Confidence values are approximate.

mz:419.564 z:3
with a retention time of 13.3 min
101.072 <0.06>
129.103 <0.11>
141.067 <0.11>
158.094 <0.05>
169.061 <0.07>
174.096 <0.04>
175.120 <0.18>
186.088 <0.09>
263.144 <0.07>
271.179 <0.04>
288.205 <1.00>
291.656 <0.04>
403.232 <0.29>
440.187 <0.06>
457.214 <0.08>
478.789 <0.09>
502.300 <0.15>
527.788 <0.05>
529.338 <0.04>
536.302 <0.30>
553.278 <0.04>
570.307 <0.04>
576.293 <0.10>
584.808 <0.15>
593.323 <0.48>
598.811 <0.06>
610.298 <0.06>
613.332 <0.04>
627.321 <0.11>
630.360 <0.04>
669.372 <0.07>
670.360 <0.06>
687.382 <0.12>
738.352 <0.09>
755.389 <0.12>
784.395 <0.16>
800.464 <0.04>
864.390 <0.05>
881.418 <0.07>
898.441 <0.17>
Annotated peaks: y1 (175.120), y2 (288.205), y3 (403.232), y4 (502.300), y5 (630.360), y6 (687.382), y7 (800.464), y8^2 (478.789), y9^2 (536.302), y10^2 (593.323), b2 (186.088), b4 (457.214), b5 (570.307), b6 (627.321), b7 (755.389), y2-NH3 (271.179), y5-NH3 (613.332), y6-H2O (669.372), y6-NH3 (670.360), y9-NH3^2 (527.788), y10-NH3^2 (584.808), b2-NH3 (169.061), b4-NH3 (440.187), b5-NH3 (553.278), b6-NH3 (610.298), b7-NH3 (738.352), a2 (158.094), imm Q (101.072)
Match: ANDRIGQVDLR, 0.99
PTMs: none
Chemical formula: C51H89N19O18
Matched intensity: 80%
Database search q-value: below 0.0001
Taxon: Acididesulfobacillus acetoxydans
Precursor neutral mass: 1255.670 Da

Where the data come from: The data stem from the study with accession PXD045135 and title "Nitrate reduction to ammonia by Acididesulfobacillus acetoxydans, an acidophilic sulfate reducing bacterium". Species: Acididesulfobacillus acetoxydans. Recorded for this sample: strain: DSM 29876; material: cells; medium: anoxic basal medium with glycerol and yeast extract; time: mid-exponential phase; treatment: nitrate as electron acceptor (20 mM nitrate). The proteins were cleaved with trypsin. Instrument: Orbitrap Exploris 480; fragmentation: HCD.